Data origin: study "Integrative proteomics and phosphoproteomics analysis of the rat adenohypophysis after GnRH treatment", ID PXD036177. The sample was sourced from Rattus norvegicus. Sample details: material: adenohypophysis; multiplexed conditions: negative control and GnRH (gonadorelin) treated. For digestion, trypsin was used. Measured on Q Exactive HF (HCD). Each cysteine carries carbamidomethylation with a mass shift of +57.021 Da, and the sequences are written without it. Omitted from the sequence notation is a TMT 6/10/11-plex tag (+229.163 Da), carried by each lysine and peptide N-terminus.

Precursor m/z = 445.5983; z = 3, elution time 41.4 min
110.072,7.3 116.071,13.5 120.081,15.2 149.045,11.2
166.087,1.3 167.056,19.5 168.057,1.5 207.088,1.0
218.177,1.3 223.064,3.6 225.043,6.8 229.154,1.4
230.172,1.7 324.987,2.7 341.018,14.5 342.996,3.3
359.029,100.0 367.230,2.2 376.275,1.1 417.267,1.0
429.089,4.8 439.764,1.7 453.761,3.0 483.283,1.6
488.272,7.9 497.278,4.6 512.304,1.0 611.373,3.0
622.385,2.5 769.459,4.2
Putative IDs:
- HIAAFHSILP	high
Precursor error: +1.6 ppm | Explained intensity: 26% | Residues the ladder does not order: I2-A4
Assignments: 116.071 (y1), 229.154 (y2), 367.230 (b1), 622.385 (b4), 769.459 (b5), 453.761 (b6++), 497.278 (b7++), 488.272 (b7-H2O++), 110.072 (H immonium), 120.081 (F immonium), 230.172 (intact tag)